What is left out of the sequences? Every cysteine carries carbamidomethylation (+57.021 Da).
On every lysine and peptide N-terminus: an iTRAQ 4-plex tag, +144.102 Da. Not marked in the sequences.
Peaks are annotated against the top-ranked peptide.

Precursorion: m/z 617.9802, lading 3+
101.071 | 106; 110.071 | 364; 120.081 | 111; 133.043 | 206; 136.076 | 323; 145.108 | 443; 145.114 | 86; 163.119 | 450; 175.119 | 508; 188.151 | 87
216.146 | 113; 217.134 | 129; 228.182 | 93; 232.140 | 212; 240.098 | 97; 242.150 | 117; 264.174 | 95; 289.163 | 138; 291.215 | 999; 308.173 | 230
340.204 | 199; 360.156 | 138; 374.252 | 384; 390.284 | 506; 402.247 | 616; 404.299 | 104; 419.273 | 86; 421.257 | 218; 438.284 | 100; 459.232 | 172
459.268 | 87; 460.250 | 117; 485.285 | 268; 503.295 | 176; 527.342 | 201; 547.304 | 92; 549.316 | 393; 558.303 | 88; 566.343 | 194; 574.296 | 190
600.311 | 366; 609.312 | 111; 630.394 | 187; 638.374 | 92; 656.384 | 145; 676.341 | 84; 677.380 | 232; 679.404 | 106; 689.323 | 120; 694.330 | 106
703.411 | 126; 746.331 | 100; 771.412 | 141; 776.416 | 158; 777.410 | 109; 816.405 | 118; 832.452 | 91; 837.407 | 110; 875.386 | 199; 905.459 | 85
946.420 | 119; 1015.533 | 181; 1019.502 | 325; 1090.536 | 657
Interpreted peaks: 101.071 = Q immonium | 110.071 = H immonium | 120.081 = F immonium | 133.043 = C(cam) immonium | 136.076 = Y immonium | 145.108 = tag ion | 264.174 = y3++ | 291.215 = y1 | 308.173 = b1 | 360.156 = int PFD | 390.284 = y2 | 421.257 = b2 | 527.342 = y3 | 549.316 = b3 | 638.374 = y4-H2O | 656.384 = y4 | 677.380 = b4 | 771.412 = y5 | 837.407 = b5 | 1015.533 = y7
Peptide call: YLQQCPFDEHVK
P(correct): 0.99
Alternative assignments: none in contention
Theoretical neutral mass: 1850.9229 Da
Precursor mass error: -2.2 ppm
Intensity explained: 39%
Bond coverage: 10 of 11
Observed mass: 1850.919 Da

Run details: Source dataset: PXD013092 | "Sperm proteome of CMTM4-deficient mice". The origin of the sample is Mus musculus. Sample details: material: sperm; itraq mix: Cmtm4 knockout and wild type. Proteins were cut into peptides with trypsin. Acquisition instrument: Q Exactive.